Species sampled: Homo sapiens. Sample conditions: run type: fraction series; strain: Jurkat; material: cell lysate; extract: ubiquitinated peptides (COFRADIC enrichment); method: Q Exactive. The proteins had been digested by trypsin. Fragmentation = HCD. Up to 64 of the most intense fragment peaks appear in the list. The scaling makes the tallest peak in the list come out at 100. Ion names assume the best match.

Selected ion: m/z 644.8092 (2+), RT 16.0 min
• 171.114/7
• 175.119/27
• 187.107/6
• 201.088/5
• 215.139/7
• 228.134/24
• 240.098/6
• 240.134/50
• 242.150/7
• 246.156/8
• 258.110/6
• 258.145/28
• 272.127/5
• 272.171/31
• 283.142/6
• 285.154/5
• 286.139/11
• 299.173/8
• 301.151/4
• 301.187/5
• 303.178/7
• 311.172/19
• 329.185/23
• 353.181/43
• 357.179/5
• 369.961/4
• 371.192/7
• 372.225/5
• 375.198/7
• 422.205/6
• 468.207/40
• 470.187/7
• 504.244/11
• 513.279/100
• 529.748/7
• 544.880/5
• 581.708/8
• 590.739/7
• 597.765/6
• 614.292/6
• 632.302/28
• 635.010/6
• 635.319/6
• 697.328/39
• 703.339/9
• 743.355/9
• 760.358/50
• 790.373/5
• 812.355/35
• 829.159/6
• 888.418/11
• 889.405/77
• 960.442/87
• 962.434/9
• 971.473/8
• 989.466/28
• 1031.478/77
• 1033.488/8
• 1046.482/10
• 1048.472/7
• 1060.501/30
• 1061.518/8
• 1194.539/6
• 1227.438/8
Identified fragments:
- y1 +R, 175.119
- y2 +A, 246.156
- y3 +E, 375.198
- y4 +E, 504.244
- y5 +Q, 632.302
- y6 +Q, 760.358
- y7 +Q[Deamidated], 889.405
- y8 +A, 960.442
- y9 +A, 1031.478
- b3 +ASV, 258.145
- b4 +A, 329.185
- y5-H2O, 614.292
- b3-H2O, 240.134
- b4-H2O, 311.172
- a4, 301.187
- int. VA, 171.114
- int. SV, 187.107
- int. AQ[Deamidated], 201.088
- int. VAA, 242.150
- int. Q[Deamidated]Q, 258.110
- int. AAQ[Deamidated], 272.127
- int. VAAQ[Deamidated], 371.192
Candidates, best first:
* ASVAAQ[Deamidated]QQEEAR [98%]
Modifications: deamidation on Q6
Mass error: -1.3 ppm
Backbone bonds with an ion: 9 of 11
Protein match: E3 ubiquitin-protein ligase ZNF598 (ZNF598, Q86UK7)
Protein positions: 351-362
Organism: Homo sapiens